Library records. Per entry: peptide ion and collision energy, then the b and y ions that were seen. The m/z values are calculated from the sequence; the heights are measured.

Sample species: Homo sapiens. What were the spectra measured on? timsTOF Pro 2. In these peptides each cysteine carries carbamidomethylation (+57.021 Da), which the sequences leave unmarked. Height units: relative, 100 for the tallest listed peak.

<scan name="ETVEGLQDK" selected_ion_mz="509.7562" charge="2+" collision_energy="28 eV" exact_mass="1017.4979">
<mz>231.098 262.140 390.198 459.209 503.282 560.304 629.314 689.346 757.373 788.415 872.400 889.463</mz>
<I>13 13 19 14 14 57 10 100 6 56 9 10</I>
<ann>"b2" "y2" "y3" "b4" "y4" "y5" "b6" "y6" "b7" "y7" "b8" "y8"</ann>
</scan>

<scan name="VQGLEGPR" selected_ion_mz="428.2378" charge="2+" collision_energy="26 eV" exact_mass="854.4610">
<mz>228.134 272.172 285.156 329.193 398.240 458.236 527.282 571.320 584.304 628.341 756.400</mz>
<I>6 5 9 9 3 22 5 9 2 100 20</I>
<ann>"b2" "y2" "b3" "y3" "b4" "y4" "b5" "y5" "b6" "y6" "y7"</ann>
</scan>

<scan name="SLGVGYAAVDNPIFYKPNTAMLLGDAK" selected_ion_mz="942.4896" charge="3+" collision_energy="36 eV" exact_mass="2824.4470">
<mz>258.145 357.213 390.198 414.235 577.298 616.366 629.845 648.335 711.376 719.372 784.911 818.441 818.444 889.979 933.468 947.001 1004.512 1004.514 1054.048 1089.567 1125.085 1130.587 1206.617 1235.128 1284.662 1304.659 1313.173 1421.746 1567.779</mz>
<I>42 100 58 32 34 40 72 55 62 79 15 36 42 28 7 37 53 41 41 79 97 7 26 48 40 42 37 16 7</I>
<ann>"b3" "b4" "y4" "b5" "b6" "y6" "y12++" "b7" "y13++" "b8" "y14++" "b9" "y8" "y16++" "b10" "y17++" "b19++" "y18++" "y19++" "y20++" "y21++" "y11" "y22++" "y23++" "y24++" "b25++" "y25++" "y13" "b15"</ann>
</scan>

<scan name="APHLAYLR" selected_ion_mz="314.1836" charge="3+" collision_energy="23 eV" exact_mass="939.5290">
<mz>288.203 306.156 386.727 419.240 435.253 451.266 490.277 522.303 635.388 653.341 772.446</mz>
<I>15 30 24 18 19 41 7 47 100 11 23</I>
<ann>"y2" "b3" "y6++" "b4" "y7++" "y3" "b5" "y4" "y5" "b6" "y6"</ann>
</scan>

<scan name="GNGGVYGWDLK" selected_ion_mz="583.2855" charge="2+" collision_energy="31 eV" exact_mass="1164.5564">
<mz>260.197 375.224 561.303 618.325 781.388 880.456 937.478 994.499</mz>
<I>22 26 12 72 100 24 37 8</I>
<ann>"y2" "y3" "y4" "y5" "y6" "y7" "y8" "y9"</ann>
</scan>

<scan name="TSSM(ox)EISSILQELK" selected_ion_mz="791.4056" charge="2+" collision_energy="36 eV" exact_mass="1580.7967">
<mz>517.298 630.382 665.281 743.466 752.313 830.498 917.530 1030.614 1065.513 1159.657 1306.692 1322.614</mz>
<I>75 88 43 82 97 85 80 100 42 32 51 17</I>
<ann>"y4" "y5" "b6" "y6" "b7" "y7" "y8" "y9" "b10" "y10" "y11" "b12"</ann>
</scan>

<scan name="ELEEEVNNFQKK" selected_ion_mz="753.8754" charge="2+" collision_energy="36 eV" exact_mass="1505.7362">
<mz>372.177 403.266 501.219 550.335 630.262 664.378 729.330 778.421 877.489 1006.532 1104.484 1135.574 1232.543 1264.617 1360.638</mz>
<I>41 42 87 100 36 60 12 26 68 95 47 49 12 45 27</I>
<ann>"b3" "y3" "b4" "y4" "b5" "y5" "b6" "y6" "y7" "y8" "b9" "y9" "b10" "y10" "b11"</ann>
</scan>

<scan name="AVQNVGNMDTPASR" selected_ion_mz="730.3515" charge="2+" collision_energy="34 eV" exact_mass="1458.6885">
<mz>299.171 413.214 430.241 512.283 531.289 646.315 683.347 777.356 814.388 891.399 929.415 948.420 1030.462 1047.489 1161.532 1198.552 1289.590</mz>
<I>37 42 38 57 18 33 35 55 43 55 22 100 6 61 27 47 18</I>
<ann>"b3" "b4" "y4" "b5" "y5" "y6" "b7" "y7" "b8" "y8" "b9" "y9" "b10" "y10" "y11" "b12" "y12"</ann>
</scan>

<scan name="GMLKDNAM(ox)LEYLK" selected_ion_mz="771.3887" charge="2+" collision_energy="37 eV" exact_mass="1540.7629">
<mz>302.153 423.260 430.248 545.275 552.303 659.318 812.422 883.459 997.502 1112.529 1240.624 1282.581</mz>
<I>38 14 63 49 28 51 40 71 50 13 100 45</I>
<ann>"b3" "y3" "b4" "b5" "y4" "b6" "y6" "y7" "y8" "y9" "y10" "b11"</ann>
</scan>

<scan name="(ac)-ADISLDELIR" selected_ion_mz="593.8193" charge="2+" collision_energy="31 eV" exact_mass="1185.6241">
<mz>229.082 288.203 342.166 401.287 429.198 530.330 645.357 657.309 758.441 786.352 845.473 958.557 1073.584</mz>
<I>22 9 28 4 14 15 29 10 39 7 100 4 7</I>
<ann>"b2" "y2" "b3" "y3" "b4" "y4" "y5" "b6" "y6" "b7" "y7" "y8" "y9"</ann>
</scan>

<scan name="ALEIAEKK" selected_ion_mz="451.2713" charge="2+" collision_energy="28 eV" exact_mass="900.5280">
<mz>275.208 314.171 404.250 475.287 588.372 627.335 717.414 755.430 830.498</mz>
<I>25 20 31 21 58 16 100 17 25</I>
<ann>"y2" "b3" "y3" "y4" "y5" "b6" "y6" "b7" "y7"</ann>
</scan>

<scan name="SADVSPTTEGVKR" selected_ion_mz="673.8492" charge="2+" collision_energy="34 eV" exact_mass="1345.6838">
<mz>274.103 303.214 373.172 459.304 460.204 588.346 689.394 759.352 790.442 887.495 888.395 974.527 1044.484 1073.595 1188.622</mz>
<I>42 23 41 19 32 17 32 22 19 60 13 100 8 8 15</I>
<ann>"b3" "y2" "b4" "y4" "b5" "y5" "y6" "b8" "y7" "y8" "b9" "y9" "b11" "y10" "y11"</ann>
</scan>

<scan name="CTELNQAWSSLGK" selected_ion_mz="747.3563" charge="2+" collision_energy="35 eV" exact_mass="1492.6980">
<mz>262.086 317.218 391.128 404.250 491.282 504.212 618.255 677.362 746.314 748.399 817.351 876.457 990.500 1003.430 1103.584 1232.627 1333.675</mz>
<I>43 39 75 28 60 55 50 30 50 100 78 32 68 34 8 34 18</I>
<ann>"b2" "y3" "b3" "y4" "y5" "b4" "b5" "y6" "b6" "y7" "b7" "y8" "y9" "b8" "y10" "y11" "y12"</ann>
</scan>